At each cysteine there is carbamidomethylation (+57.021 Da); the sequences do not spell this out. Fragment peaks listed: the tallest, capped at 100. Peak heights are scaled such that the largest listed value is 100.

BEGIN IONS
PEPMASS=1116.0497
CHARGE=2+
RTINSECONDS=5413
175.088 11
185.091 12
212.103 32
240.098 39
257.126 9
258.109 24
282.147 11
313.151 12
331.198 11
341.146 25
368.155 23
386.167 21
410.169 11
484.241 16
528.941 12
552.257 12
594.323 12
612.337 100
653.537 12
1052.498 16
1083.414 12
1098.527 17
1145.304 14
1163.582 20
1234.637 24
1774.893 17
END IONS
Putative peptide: EQQAPNESLAPMSVHPPSPSK, probable
PTMs: none
Monoisotopic mass: 2230.0688 Da
Mass error: +7.2 ppm
Matched intensity: 72%
Backbone bonds with an ion: 7 of 20
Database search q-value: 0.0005
From protein: Uncharacterized protein (CHLRE_10g450450v5, A0A2K3DB52)
Organism: Chlamydomonas reinhardtii
Neutral mass: 2230.085 Da
Ions assigned:
331.20	y_3
612.34	y_6
1163.58	y_11
1234.64	y_12
1774.89	y_17
258.11	b_2
386.17	b_3
594.32	y_6-H2O
240.10	b_2-H2O
368.16	b_3-H2O
185.09	internal PS
212.10	internal PN
257.13	internal QQ
282.15	internal PPS
341.15	internal PNE

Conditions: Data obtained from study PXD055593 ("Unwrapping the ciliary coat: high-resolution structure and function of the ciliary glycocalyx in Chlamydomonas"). The biological source of the sample is Chlamydomonas reinhardtii. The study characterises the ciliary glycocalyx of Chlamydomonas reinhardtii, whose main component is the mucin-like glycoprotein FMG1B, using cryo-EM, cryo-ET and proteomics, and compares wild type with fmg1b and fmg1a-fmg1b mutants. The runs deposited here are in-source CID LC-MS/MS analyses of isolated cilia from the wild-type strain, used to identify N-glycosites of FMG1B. The sample: strain: M32; genotype: wild type; material: isolated cilia. Proteins were proteolysed with trypsin. Data were collected with HCD fragmentation on Q Exactive HF.